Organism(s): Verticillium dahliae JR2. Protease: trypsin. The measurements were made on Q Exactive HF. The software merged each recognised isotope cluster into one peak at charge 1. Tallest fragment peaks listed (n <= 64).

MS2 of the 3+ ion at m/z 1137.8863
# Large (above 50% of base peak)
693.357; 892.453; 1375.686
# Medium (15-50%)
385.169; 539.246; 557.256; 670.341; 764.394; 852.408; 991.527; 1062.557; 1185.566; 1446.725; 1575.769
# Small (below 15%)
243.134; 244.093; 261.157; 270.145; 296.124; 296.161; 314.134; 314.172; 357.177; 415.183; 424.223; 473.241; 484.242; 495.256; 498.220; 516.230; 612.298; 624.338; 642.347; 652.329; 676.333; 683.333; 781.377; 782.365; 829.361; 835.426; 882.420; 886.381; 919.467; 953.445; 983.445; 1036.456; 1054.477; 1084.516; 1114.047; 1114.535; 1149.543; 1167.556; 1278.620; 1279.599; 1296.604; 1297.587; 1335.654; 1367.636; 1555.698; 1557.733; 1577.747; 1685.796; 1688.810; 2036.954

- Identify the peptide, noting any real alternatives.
  EAIAGDLPSTETPTDGPAIEAPSEAVGAAPTAYNK (0.99)

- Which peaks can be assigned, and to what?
  261.16 = y2+ | 424.22 = y3+ | 495.26 = y4+ | 693.36 = y6+ | 764.39 = y7+ | 835.43 = y8+ | 892.45 = y9+ | 991.53 = y10+ | 1062.56 = y11+ | 1375.69 = y14+ | 1446.73 = y15+ | 1575.77 = y16+ | 1114.05 = y23++ | 314.17 = b3+ | 557.26 = b6+ | 670.34 = b7+ | 1084.52 = b11+ | 1185.57 = b12+ | 1555.70 = b16+ | 2036.95 = b21+ | 676.33 = y6-NH3+ | 296.16 = b3-H2O+ | 539.25 = b6-H2O+ | 652.33 = b7-H2O+ | 1167.56 = b12-H2O+ | 642.35 = a7+ | 243.13 = IE internal | 244.09 = AGD internal | 270.15 = APT internal | 296.12 = PTD-H2O internal | 314.13 = PTD internal | 357.18 = IAGD internal | 385.17 = EAPS internal | 415.18 = PSTE internal | 484.24 = PSEAV internal | 516.23 = PSTET internal

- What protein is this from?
  Uncharacterized protein (BJF96_g4088, A0AA45AN31), residues 453 to 487 (other genes whose proteins hold it: 1).

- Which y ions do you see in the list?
  y2, y3, y4, y6, y7, y8, y9, y10, y11, y14, y15, y16 and y23.